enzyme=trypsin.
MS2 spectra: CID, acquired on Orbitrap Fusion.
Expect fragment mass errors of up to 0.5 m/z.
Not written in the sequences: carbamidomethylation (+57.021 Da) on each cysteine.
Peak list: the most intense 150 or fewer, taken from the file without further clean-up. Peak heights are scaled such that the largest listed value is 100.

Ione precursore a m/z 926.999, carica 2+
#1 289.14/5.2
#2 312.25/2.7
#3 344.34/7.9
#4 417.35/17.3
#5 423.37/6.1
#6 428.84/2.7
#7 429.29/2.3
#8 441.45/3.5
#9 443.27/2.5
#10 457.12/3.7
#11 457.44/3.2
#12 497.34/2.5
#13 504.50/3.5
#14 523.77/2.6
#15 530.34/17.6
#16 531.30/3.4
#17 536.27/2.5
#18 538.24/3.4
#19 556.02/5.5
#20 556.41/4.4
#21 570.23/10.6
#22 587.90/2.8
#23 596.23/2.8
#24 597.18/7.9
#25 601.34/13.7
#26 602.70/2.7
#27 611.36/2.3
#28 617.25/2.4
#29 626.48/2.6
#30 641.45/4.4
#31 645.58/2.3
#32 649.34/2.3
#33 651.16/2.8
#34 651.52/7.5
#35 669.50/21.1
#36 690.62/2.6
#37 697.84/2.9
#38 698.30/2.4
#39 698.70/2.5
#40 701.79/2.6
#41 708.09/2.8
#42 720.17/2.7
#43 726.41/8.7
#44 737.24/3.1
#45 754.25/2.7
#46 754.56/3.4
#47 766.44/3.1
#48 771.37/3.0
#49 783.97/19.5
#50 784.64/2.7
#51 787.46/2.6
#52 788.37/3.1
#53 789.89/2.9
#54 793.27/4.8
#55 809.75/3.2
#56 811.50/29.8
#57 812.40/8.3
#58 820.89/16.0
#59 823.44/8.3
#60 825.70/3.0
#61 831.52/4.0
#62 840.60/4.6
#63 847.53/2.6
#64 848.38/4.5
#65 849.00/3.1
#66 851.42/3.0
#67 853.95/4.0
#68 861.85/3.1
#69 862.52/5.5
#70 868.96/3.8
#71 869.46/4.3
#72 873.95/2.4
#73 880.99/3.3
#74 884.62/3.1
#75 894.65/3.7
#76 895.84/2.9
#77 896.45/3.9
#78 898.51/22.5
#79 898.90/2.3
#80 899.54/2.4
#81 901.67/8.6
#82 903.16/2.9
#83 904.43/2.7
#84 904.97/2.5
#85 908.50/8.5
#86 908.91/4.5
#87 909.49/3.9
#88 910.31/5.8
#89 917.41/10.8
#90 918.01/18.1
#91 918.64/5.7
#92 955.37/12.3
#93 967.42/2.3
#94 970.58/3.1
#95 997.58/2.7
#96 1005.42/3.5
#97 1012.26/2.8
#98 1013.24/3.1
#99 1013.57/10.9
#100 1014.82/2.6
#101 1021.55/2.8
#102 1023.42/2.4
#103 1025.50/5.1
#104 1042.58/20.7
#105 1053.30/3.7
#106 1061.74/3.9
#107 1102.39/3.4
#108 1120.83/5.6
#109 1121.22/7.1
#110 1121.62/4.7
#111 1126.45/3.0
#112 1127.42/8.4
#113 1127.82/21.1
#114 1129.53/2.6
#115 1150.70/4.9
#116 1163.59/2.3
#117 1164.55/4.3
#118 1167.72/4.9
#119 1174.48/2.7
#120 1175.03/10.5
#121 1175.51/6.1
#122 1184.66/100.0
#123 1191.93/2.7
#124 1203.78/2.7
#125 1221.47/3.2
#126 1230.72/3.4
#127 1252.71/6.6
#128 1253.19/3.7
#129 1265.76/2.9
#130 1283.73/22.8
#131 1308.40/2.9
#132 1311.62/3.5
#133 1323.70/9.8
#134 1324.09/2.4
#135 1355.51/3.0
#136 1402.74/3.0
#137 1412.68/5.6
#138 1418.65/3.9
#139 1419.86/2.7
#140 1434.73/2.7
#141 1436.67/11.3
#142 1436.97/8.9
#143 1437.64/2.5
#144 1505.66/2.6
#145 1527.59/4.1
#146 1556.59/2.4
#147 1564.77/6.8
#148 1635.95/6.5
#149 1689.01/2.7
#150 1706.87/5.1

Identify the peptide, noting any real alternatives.
LVLDEVGNDSPLALQAAK, 0.99

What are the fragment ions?
289.14 (y3), 417.35 (y4), 423.37 (b4-H2O), 530.34 (y5), 531.30 (y5+i), 570.23 (b5), 601.34 (y6), 641.45 (a6), 669.50 (b6), 726.41 (b7), 811.50 (y8), 820.89 (y16²⁺), 823.44 (b8-NH3), 840.60 (b8), 898.51 (y9), 918.01 (precursor-H2O²⁺), 955.37 (b9), 1013.57 (y10), 1025.50 (b10-NH3), 1042.58 (b10), 1127.82 (y11), 1184.66 (y12), 1252.71 (b12), 1265.76 (y13-H2O), 1283.73 (y13), 1323.70 (b13), 1412.68 (y14), 1436.67 (b14), 1564.77 (b15), 1635.95 (b16), 1706.87 (b17)